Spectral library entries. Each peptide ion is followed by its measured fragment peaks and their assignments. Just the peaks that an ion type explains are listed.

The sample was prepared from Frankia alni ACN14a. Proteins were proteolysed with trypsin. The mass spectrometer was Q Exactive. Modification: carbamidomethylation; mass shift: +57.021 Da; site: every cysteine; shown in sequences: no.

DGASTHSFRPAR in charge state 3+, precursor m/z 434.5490
m=101.072;h=5 int GA-CO
m=110.072;h=10 imm H
m=112.088;h=2 imm R-NH3
m=129.066;h=11 int GA
m=145.061;h=19 a2
m=158.093;h=2 y1-NH3
m=173.056;h=49 b2
m=175.119;h=10 y1
m=216.098;h=4 a3
m=244.093;h=10 b3
m=323.694;h=2 y5 2+
m=343.205;h=6 y3
m=353.522;h=10 y9 3+
m=367.209;h=15 y6 2+
m=377.203;h=6 y10 3+
m=396.207;h=9 y11 3+
m=427.226;h=8 y7-NH3 2+
m=428.549;h=5 precursor-H2O 3+
m=477.754;h=4 y8-NH3 2+
m=486.263;h=35 y8 2+
m=520.771;h=7 y9-H2O 2+
m=521.269;h=9 y9-NH3 2+
m=529.779;h=100 y9 2+
m=556.294;h=3 y10-H2O 2+
m=565.297;h=30 y10 2+
m=593.807;h=12 y11 2+
m=716.381;h=8 y6-NH3
Posterior probability: 99%

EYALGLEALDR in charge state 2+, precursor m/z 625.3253
m=102.055;h=4 a1
m=136.076;h=15 imm Y
m=143.118;h=4 int LG-CO
m=157.133;h=9 int AL-CO
m=171.114;h=5 int LG
m=175.119;h=34 y1
m=185.129;h=4 int AL
m=242.150;h=4 int ALG
m=265.118;h=50 a2
m=273.121;h=4 y2-NH3
m=275.103;h=13 b2-H2O
m=290.146;h=5 y2
m=293.113;h=26 b2
m=314.171;h=7 int LEA
m=346.140;h=19 b3-H2O
m=364.150;h=19 b3
m=403.230;h=6 y3
m=459.225;h=5 b4-H2O
m=474.267;h=21 y4
m=516.245;h=8 b5-H2O
m=585.301;h=5 y5-H2O
m=603.310;h=28 y5
m=716.395;h=17 y6
m=773.415;h=100 y7
m=886.499;h=35 y8
m=957.537;h=34 y9
Posterior probability: 99%

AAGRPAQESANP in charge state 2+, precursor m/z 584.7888
m=87.056;h=11 imm N
m=101.071;h=2 imm Q
m=102.055;h=2 imm E
m=115.087;h=10 a2
m=116.071;h=100 y1
m=143.082;h=10 b2
m=169.097;h=3 int PA
m=186.088;h=6 int AN
m=212.104;h=9 y2-H2O
m=213.088;h=11 y2-NH3
m=230.114;h=15 y2
m=284.125;h=2 y3-NH3
m=297.156;h=2 int PAQ
m=326.679;h=3 b7 2+
m=356.204;h=10 b4
m=391.200;h=8 b8 2+
m=425.712;h=14 b9-H2O 2+
m=426.209;h=8 b9-NH3 2+
m=434.717;h=10 b9 2+
m=461.230;h=6 b10-H2O 2+
m=470.237;h=3 b10 2+
m=524.297;h=5 b6
m=652.353;h=13 b7
m=753.400;h=6 a8
m=781.399;h=17 b8
m=850.420;h=6 b9-H2O
m=868.422;h=10 b9
m=911.468;h=22 a10
m=939.465;h=25 b10
m=1025.506;h=12 a11
m=1036.479;h=6 b11-NH3
m=1053.507;h=36 b11
Posterior probability: 99%